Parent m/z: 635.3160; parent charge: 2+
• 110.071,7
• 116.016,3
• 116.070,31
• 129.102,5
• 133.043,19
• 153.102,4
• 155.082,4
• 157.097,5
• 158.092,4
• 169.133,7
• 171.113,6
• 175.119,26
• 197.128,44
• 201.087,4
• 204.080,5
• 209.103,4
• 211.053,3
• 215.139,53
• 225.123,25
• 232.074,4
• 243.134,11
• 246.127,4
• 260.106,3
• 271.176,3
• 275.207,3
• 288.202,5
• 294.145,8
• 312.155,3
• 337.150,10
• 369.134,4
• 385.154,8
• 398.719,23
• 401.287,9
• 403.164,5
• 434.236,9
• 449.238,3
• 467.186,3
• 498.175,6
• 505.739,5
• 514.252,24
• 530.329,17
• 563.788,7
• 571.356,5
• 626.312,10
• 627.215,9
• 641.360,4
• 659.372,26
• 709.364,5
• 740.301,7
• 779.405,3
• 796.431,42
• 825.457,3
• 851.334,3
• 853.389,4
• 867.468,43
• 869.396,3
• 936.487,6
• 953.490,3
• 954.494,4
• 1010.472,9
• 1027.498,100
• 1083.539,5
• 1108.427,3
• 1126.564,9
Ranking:
#1 (+42.01)-TVC(+57.02)AHEELLR - secure
Formula: C53H88N16O18S
Intensity explained: 78%
Cleavages seen: 9 of 9
Residues the ladder does not order: none
Peak identities:
y8: 1027.498
a2: 215.139
y7: 867.468
y6: 796.431
a1: 116.070
y5: 659.372
y1: 175.119
b2-H2O: 225.123
y8 2+: 514.252
y6 2+: 398.719
immonium C(cam): 133.043
y4: 530.329
b2: 243.134
precursor-H2O 2+: 626.312
y9: 1126.564
y8-NH3: 1010.472
y3: 401.287
y7 2+: 434.236
b3-H2O: 385.154
b6: 740.301
immonium H: 110.071
y9 2+: 563.788
int C(+57.02)AHE: 498.175
y8-NH3 2+: 505.739
int C(+57.02)A-CO: 204.080
y2: 288.202
b3: 403.164
int C(+57.02)AH: 369.134
int C(+57.02)A: 232.074
int AH: 209.103
y1-NH3: 158.092
y5-H2O: 641.360
y2-NH3: 271.176
y6-NH3: 779.405
int AHEE: 467.186
b7-H2O: 851.334
int VC(+57.02): 260.106

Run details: The sample was taken from Homo sapiens. Experimental condition: clinical group: histologically normal; time: adult; material: testis; extract: SDS-PAGE gel protein fractionation; method: gel fractionation, LTQ Orbitrap Elite; fraction: 01. Enzymatic digestion was performed using trypsin. The technique used to fragment the peptides was HCD.